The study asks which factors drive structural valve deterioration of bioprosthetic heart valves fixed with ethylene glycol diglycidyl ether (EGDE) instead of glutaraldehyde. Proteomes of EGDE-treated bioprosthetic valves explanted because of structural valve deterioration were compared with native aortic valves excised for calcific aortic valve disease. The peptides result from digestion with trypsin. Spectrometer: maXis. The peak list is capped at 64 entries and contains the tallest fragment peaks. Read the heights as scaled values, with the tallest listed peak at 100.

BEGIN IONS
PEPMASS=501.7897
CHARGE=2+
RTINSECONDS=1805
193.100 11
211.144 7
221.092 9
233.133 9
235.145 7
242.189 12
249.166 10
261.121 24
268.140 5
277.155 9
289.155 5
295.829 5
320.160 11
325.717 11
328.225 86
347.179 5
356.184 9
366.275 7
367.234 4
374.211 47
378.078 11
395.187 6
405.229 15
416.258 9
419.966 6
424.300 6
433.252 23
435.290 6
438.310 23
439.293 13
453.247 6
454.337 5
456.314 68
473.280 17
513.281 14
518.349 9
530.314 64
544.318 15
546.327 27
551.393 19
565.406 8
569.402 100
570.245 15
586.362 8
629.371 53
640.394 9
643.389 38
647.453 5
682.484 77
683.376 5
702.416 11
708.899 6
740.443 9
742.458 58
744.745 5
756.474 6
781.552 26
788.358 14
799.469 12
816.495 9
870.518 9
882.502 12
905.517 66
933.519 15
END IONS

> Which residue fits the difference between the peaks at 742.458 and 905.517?
The gap comes to 163.059. The residue that fits is tyrosine (Y), residue mass 163.063.

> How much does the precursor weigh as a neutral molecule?
Using (m/z − 1.00728) × 2, the mass is 1001.565 Da.

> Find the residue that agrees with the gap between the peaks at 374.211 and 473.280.
Observed difference: 99.069. Matching residue: valine (V). Residue mass: 99.068.

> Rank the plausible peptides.
PYIVGVAQR
Match confidence: 0.95
Next best: -

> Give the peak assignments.
a2 233.13 | b2 261.12 | b3 374.21 | b4 473.28 | y5-NH3 513.28 | y5 530.31 | b6 629.37 | y7 742.46 | y8 905.52